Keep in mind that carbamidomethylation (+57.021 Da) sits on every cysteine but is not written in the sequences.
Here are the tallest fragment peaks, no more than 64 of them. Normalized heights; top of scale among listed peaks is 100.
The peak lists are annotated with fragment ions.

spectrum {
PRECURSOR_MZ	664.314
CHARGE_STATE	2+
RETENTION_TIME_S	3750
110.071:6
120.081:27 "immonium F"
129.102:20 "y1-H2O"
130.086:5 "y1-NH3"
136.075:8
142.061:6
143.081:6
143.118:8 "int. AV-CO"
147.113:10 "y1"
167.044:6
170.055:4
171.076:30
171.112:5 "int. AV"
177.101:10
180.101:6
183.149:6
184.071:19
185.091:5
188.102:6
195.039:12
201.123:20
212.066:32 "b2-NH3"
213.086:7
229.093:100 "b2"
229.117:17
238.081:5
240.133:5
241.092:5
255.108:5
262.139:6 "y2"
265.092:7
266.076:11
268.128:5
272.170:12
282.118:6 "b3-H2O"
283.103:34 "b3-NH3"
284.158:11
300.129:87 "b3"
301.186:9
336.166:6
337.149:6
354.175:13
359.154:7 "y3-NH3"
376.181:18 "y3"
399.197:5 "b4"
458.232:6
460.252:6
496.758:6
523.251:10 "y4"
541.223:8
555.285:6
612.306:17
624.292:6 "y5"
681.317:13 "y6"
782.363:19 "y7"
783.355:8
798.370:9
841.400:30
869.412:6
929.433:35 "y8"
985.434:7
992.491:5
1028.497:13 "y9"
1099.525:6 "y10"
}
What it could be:
#1 NNAVFTGTFNDK: 0.99
Calculated monoisotopic mass: 1326.6204 Da
Matched intensity: 55%
Bonds covered: 10 of 11
Order not shown by the fragments: none

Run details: Digestion enzyme: trypsin. Peptides were fragmented with HCD and the spectra were recorded on Q Exactive.